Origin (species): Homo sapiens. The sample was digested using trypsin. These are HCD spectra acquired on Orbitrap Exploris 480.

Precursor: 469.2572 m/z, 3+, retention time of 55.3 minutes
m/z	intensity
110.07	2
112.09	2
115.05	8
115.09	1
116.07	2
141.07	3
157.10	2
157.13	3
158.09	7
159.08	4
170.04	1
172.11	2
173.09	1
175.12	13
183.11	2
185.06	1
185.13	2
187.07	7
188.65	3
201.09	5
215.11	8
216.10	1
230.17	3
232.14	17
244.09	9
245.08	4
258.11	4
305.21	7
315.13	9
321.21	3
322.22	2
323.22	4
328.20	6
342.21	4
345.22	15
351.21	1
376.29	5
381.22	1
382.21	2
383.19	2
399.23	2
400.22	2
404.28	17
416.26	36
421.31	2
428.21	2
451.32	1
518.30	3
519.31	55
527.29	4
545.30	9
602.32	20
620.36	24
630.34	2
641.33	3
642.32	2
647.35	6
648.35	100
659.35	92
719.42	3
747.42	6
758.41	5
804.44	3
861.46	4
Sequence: [TMTpro]-VDEVGGEALGR
Est. probability: 99%
Intensity explained: 90%
Bond coverage: 10 of 10
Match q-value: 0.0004
Observed mass: 1404.750 Da
Order not fixed by the main ion series: none
Fragment annotation: 648.35: b3; 659.35: y7; 519.31: b2; 416.26: y4; 620.36: a3; 602.32: y6; 404.28: b1; 232.14: y2; 345.22: y3; 175.12: y1; 315.13: int. GGEA; 545.30: y5; 244.09: int. GGE; 115.05: int. GG; 215.11: y2-NH3; 305.21: intact tag; 187.07: int. GE; 158.09: y1-NH3; 747.42: b4; 328.20: y3-NH3; 758.41: y8; 376.29: a1; 201.09: int. EA; 159.08: int. GE-CO; 245.08: int. DE; 258.11: int. GEA; 527.29: y5-H2O; 861.46: b6; 719.42: a4; 641.33: y7-H2O; 804.44: b5; 157.13: int. AL-CO; 112.09: Imm-R-NH3; 642.32: y7-NH3; 399.23: y4-NH3; 157.10: int. VG; 630.34: b3-H2O; 185.13: int. AL; 173.09: int. EA-CO